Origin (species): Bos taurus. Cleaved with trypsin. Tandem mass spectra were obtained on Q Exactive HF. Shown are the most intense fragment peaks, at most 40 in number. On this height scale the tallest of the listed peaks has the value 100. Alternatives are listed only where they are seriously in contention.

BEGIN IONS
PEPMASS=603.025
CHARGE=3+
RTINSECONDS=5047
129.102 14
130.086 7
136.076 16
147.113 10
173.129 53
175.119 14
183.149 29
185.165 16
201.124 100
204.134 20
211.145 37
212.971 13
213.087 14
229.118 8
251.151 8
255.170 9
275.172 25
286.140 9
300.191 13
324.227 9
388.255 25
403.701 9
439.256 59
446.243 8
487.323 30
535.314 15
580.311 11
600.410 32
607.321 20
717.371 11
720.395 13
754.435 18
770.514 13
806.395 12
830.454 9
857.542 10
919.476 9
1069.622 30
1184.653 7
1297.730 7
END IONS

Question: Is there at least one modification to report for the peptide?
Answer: No.

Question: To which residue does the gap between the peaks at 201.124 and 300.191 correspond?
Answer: The observed gap, 99.067, agrees with the residue mass of valine (V), 99.068.

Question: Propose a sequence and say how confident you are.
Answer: SLVPLLDPDSGLLVLAGK (secure)

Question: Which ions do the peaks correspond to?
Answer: 129.102 y1-H2O, 130.086 y1-NH3, 147.113 y1, 173.129 a2, 183.149 int(PL-CO), 201.124 b2, 204.134 y2, 211.145 int(PL), 213.087 int(DP), 229.118 int(LD), 275.172 y3, 300.191 b3, 324.227 int(PLL), 388.255 y4, 439.256 int(PLLD), 487.323 y5, 535.314 y11++, 600.410 y6, 754.435 y15++, 770.514 y8, 857.542 y9, 1069.622 y11, 1184.653 y12, 1297.730 y13
Likely interfering peptide: HIEVQILGDQYGNILHLYER, charge 4, m/z 603.32; its peaks: 175.119 y1, 251.151 b2, 580.311 y4, 607.321 b5, 717.371 y5, 830.454 y6